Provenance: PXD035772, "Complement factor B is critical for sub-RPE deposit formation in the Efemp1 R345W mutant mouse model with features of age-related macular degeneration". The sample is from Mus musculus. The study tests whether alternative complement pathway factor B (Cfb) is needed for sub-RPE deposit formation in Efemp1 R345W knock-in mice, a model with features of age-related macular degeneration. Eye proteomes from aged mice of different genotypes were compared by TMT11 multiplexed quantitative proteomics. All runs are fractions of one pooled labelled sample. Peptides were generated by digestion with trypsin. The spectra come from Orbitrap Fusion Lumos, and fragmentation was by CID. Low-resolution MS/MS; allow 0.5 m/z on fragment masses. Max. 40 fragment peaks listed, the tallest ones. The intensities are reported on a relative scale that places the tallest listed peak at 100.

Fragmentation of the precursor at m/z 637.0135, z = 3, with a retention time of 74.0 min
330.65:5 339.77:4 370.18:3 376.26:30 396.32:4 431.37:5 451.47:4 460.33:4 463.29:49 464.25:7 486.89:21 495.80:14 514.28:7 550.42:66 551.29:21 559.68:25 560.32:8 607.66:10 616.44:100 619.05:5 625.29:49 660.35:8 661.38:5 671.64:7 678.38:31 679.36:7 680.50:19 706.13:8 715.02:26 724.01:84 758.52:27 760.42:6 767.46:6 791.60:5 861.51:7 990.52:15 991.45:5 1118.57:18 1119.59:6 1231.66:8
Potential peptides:
1. [+229.1629]-EISSNTEQLQSSK[+229.1629] [99%]
PTMs: a TMT 6/10/11-plex tag on the N-terminus and a TMT 6/10/11-plex tag on K13 | Elemental formula: C74[13C]8H139N19[15N]2O30 | Theoretical neutral mass: 1908.0206 Da | Bond coverage: 8 of 12 | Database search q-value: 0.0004 | Protein match: Keratin, type I cytoskeletal 12 (Krt12, Q64291) | Residues: 323-335 | Organism: Mus musculus
Assignments: y4++ at 339.77, y1 at 376.26, y5++ at 396.32, b6++ at 431.37, y6-H2O++ at 451.47, y6++ at 460.33, y2 at 463.29, y2 isotope at 464.25, b7-H2O++ at 486.89, b7++ at 495.80, y3 at 550.42, y3 isotope at 551.29, b8++ at 559.68, b9-H2O++ at 607.66, b9++ at 616.44, y4-H2O at 660.35, y4 at 678.38, y4 isotope at 679.36, b10++ at 680.50, b11-H2O++ at 715.02, b11++ at 724.01, b12-H2O++ at 758.52, b5 at 760.42, y5 at 791.60, b6 at 861.51, b7 at 990.52, b7 isotope at 991.45, b8 at 1118.57, b8 isotope at 1119.59, b9 at 1231.66